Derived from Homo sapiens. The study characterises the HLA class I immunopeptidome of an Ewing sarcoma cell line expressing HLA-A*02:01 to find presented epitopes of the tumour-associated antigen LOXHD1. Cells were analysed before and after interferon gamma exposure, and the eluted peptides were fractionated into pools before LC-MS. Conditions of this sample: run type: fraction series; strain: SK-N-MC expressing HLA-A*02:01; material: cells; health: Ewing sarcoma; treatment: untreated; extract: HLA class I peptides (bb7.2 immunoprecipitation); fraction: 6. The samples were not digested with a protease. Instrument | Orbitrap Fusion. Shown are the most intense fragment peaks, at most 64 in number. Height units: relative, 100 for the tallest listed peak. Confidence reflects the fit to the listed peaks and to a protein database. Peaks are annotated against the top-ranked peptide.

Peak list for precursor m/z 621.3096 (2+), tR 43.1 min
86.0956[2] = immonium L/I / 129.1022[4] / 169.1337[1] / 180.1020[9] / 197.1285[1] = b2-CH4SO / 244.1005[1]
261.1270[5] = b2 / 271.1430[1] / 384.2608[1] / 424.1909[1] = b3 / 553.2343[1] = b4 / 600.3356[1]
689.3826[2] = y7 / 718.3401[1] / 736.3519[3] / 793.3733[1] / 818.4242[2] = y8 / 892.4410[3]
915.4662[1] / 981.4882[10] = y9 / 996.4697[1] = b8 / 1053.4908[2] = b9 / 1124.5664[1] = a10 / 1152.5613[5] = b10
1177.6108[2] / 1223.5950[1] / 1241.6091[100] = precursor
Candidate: LM[Oxidation]YESEKVGVA
Confidence: confident, 99%
Elemental formula: C54H88N12O19S
Calculated mass: 1240.6009 Da
From protein: Synaptosomal-associated protein 29 (SNAP29, O95721)
Protein positions: 66-76
Taxon: Homo sapiens
Observed mass: 1240.605 Da